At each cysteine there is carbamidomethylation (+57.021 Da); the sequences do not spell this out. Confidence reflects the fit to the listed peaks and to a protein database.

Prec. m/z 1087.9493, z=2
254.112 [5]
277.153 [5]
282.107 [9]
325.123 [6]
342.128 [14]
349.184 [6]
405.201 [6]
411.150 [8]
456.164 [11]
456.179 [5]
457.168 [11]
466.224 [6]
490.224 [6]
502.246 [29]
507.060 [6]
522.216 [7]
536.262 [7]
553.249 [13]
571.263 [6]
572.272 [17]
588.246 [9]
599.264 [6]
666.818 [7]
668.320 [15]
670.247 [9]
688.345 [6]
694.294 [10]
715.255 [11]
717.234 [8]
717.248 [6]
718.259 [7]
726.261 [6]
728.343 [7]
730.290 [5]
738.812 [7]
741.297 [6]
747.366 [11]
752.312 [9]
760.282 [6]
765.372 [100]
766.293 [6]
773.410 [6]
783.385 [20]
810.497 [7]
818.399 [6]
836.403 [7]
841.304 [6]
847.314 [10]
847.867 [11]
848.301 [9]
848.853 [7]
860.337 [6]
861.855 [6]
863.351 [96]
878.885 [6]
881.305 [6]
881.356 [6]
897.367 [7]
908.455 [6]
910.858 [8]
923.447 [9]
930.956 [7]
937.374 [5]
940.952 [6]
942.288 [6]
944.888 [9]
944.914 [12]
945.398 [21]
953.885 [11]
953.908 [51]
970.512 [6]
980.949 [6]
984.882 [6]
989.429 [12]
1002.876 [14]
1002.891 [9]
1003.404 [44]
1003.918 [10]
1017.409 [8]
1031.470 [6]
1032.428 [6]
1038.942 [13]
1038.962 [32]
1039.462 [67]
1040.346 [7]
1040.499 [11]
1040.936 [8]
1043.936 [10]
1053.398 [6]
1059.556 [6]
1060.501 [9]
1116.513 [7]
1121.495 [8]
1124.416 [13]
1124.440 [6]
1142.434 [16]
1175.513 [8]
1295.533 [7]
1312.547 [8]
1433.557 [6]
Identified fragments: y3 +EEK 405.201, y4 +P 502.246, y6 +PS[Phospho] 766.293, y7 +P 863.351, y17++ 1002.891, b9 1017.409, b12 +HSA 1312.547, y5-H3PO4 571.263, y6-H3PO4 668.320, y7-H3PO4 765.372, y8-H3PO4 836.403, y9-H3PO4 923.447, y9-H2O 1003.404, y10-H3PO4 1060.501, y11-H3PO4 1175.513, y15-H3PO4++ 847.867, y17-H3PO4++ 953.908, b12-NH3 1295.533, precursor-H3PO4++ 1038.962, int PDE 342.128, int PPS[Phospho]PEE 717.248, precursor-H3PO4++ isotope 1039.462
Candidate: GIPDENFEDHSAPPS[Phospho]PEEK
Match probability: 0.99
PTMs: phosphorylation on S15; Calculated mass: 2173.8841 Da; Precursor mass error: -0.0 ppm; Backbone bonds with an ion: 6 of 18; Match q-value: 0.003; Source protein: Mitogen-activated protein kinase kinase kinase 5 (MAP3K5, Q99683); Protein positions: 1019-1037; Peptide ends: one end was not made by the enzyme; Order taken from the database: G1-I2, P3-D9, H10-A12, P14-S15, E17-K19

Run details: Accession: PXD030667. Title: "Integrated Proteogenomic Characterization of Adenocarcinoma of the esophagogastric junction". This sample is of Homo sapiens origin. Digestion was done with trypsin. Acquisition instrument: autoflex.